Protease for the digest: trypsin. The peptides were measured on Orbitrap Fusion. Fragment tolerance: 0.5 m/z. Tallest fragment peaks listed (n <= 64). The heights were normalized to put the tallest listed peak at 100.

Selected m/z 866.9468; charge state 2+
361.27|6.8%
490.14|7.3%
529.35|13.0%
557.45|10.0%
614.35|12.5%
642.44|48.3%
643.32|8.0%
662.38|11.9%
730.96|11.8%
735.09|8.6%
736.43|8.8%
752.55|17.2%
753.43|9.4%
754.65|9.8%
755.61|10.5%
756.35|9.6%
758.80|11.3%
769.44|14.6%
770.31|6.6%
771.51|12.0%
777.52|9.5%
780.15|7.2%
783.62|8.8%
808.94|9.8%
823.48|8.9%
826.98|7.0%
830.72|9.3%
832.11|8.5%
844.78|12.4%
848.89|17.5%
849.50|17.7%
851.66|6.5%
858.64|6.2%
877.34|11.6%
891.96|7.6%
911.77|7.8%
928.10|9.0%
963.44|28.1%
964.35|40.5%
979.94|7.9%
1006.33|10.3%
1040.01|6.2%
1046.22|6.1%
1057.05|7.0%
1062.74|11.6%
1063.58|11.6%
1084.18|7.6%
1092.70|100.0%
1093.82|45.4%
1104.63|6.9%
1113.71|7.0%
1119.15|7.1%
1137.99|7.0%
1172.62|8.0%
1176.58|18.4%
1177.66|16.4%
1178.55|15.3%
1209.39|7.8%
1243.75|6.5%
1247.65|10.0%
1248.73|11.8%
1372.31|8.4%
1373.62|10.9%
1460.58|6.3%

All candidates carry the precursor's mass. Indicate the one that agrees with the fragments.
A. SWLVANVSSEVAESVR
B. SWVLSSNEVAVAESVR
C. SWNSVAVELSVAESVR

A (SWLVANVSSEVAESVR). Matched b and y ions per candidate: 12 for A, 9 for B and 6 for C.

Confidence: very high
Peak annotations:
642.44 → y6-H2O
963.44 → y9
1176.58 → y11
752.55 → b7-H2O
1177.66 → y11 13C
529.35 → a5
1062.74 → y10
1247.65 → y12
557.45 → b5
823.48 → y15²⁺
1172.62 → b11
490.14 → y4
361.27 → y3
1243.75 → b12